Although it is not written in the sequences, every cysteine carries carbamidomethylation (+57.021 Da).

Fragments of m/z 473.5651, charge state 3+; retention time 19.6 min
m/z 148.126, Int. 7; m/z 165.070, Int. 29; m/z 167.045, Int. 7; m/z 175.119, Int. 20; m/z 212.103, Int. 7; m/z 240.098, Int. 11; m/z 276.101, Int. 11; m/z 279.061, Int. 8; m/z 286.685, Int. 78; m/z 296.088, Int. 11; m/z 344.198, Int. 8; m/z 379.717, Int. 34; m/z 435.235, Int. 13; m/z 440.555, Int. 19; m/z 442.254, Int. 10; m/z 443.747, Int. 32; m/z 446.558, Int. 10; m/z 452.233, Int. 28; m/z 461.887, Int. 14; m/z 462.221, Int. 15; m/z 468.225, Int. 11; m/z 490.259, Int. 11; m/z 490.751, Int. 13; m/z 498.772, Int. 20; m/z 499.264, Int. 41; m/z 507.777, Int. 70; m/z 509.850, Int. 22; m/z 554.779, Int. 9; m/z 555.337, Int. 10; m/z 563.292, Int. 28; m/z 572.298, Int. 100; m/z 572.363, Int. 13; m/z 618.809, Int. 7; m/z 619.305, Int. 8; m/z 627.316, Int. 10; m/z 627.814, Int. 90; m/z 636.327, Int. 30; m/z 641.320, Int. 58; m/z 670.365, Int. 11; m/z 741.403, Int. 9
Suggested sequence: M[Oxidation]QEQQADLQRR - confident
Mods: oxidation on M1 | Backbone bonds with an ion: 8 of 10 | Precursor neutral mass: 1417.673 Da
Fragment matches:
y1: 175.119
b2-CH4SO: 212.103
b2: 276.101
y4++: 286.685
y5++: 344.198
y6++: 379.717
y7-NH3++: 435.235
y3-NH3: 442.254
y7++: 443.747
precursor-CH4SO+++: 452.233
y8-H2O++: 498.772
y8-NH3++: 499.264
y8++: 507.777
y4-NH3: 555.337
y9-H2O++: 563.292
y9++: 572.298
y4: 572.363
y10-H2O++: 627.316
y10-NH3++: 627.814
y10++: 636.327
y5-NH3: 670.365
y6-NH3: 741.403

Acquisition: Source species: Homo sapiens. Structural study of the dynactin complex combining cryo-EM with crosslinking mass spectrometry to build models of the shoulder and pointed end. Purified dynactin was crosslinked with BS3, digested, and crosslinked peptides were enriched by strong cation exchange and size exclusion chromatography fractionation before LC-MS/MS; crosslinks support subunit assignment. Sample conditions: run type: fraction series; material: purified dynactin complex from brain; treatment: BS3 crosslinking; dose: 1.5 mM BS3; time: 2 hours crosslinking at 4 °C; extract: strong cation exchange crosslink enrichment; fraction: SCX fractions 18-19. Proteins were proteolysed with trypsin. Instrument | Orbitrap Fusion Lumos.